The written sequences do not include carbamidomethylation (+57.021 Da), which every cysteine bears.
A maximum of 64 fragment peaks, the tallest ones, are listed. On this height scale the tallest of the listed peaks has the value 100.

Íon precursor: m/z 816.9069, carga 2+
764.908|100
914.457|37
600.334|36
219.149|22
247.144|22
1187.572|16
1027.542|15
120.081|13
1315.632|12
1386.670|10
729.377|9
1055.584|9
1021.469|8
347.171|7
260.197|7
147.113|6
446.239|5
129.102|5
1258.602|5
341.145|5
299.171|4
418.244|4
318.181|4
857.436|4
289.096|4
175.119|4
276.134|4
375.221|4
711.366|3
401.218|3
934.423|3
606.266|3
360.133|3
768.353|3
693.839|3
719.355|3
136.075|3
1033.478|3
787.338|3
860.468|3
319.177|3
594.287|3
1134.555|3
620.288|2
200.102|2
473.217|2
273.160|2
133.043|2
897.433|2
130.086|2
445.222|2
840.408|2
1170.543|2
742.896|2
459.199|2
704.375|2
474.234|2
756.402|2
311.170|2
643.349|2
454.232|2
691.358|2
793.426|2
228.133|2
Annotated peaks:
147.113 → y1
260.197 → y2
375.221 → y3
600.334 → y5
729.377 → y6
857.436 → y7
914.457 → y8
1027.542 → y9
1187.572 → y10
594.287 → y10++
1315.632 → y12
1386.670 → y13
693.839 → y13++
247.144 → b2
318.181 → b3
446.239 → b5
606.266 → b6
719.355 → b7
1033.478 → b10
129.102 → y1-H2O
130.086 → y1-NH3
711.366 → y6-H2O
840.408 → y7-NH3
897.433 → y8-NH3
1170.543 → y10-NH3
219.149 → a2
418.244 → a5
691.358 → a7
200.102 → AGA internal
276.134 → FAG internal
289.096 → GAC internal
299.171 → LGQ internal
341.145 → PQD internal
347.171 → FAGA internal
360.133 → AGAC internal
454.232 → PQDL internal
459.199 → CLGQ internal
120.081 → immonium F
133.043 → immonium C(cam)
Possible sequences:
1) VFAGACLGQEPQDLK (prob. 99%)
Error: +0.9 ppm | Explained intensity: 63% | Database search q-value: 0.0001 | Measured neutral mass: 1631.799 Da

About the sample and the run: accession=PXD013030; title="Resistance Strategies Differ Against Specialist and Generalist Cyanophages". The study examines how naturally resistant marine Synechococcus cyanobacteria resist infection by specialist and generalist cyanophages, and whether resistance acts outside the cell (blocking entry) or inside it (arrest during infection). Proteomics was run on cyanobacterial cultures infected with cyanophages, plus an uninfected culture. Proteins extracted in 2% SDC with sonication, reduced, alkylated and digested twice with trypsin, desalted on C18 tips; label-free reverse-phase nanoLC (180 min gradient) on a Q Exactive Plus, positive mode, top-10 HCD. Sample details: organism: Synechococcus; treatment: cyanophage infection. Proteolysis was carried out with trypsin. Precursors were fragmented using HCD.